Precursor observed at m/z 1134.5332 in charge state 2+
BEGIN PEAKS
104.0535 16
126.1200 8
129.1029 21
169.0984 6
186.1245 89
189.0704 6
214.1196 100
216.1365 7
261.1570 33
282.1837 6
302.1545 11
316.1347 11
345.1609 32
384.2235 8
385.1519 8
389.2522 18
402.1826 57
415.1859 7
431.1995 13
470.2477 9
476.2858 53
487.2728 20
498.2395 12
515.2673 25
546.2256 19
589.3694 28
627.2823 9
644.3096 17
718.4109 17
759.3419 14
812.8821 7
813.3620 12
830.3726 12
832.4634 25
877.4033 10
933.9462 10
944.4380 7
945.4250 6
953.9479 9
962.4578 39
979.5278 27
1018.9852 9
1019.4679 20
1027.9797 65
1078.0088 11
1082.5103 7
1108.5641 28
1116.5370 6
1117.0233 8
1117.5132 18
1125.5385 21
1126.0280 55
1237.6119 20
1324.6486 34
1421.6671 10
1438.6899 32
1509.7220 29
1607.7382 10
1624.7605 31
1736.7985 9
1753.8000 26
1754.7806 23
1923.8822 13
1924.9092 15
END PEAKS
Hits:
1. NVMGLEDANSEEFNELSKNK | 0.99
Mods: none
Calculated mass: 2267.0376 Da
Precursor error: +6.3 ppm
Share of listed intensity explained: 85%
Cleavages seen: 17 of 19
Source protein: CTP synthase (pyrG, Q72BL2)
Observed mass: 2267.052 Da
Order not fixed by the main ion series: N1-V2, N19-K20
Peak annotations: b2+ 214.12 | a2+ 186.12 | y18++ 1027.98 | b4+ 402.18 | precursor-NH3++ 1126.03 | y4+ 476.29 | y17++ 962.46 | y11+ 1324.65 | y2+ 261.16 | y12+ 1438.69 | b3+ 345.16 | y14+ 1624.76 | y13+ 1509.72 | y5+ 589.37 | y9+ 1108.56 | y8+ 979.53 | y15+ 1753.80 | y7+ 832.46 | b5+ 515.27 | precursor-H2O++ 1125.54 | y1-H2O+ 129.10 | y18-NH3++ 1019.47 | y10+ 1237.61 | a5+ 487.27 | y3+ 389.25 | b6+ 644.31 | y6+ 718.41 | imm. M 104.05 | b7+ 759.34 | internal MGLE 431.20 | y17+ 1923.88 | b8+ 830.37 | b5-NH3+ 498.24 | internal MGL 302.15 | y16++ 933.95 | y15++ 877.40 | y12-NH3+ 1421.67 | y14-NH3+ 1607.74 | y17-NH3++ 953.95 | b6-NH3+ 627.28 | b4-NH3+ 385.15 | internal SK 216.14 | internal GLED 415.19 | y14++ 812.88 | internal MG 189.07

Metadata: Species in the dataset: Nitratidesulfovibrio vulgaris str. Hildenborough and Methanococcus maripaludis S2. Sample details: material: whole cells; medium: CCMA medium, anaerobic, 37 °C; time: stationary phase. The proteins had been digested by trypsin. Note that the data were acquired on Orbitrap Exploris 480 with HCD fragmentation.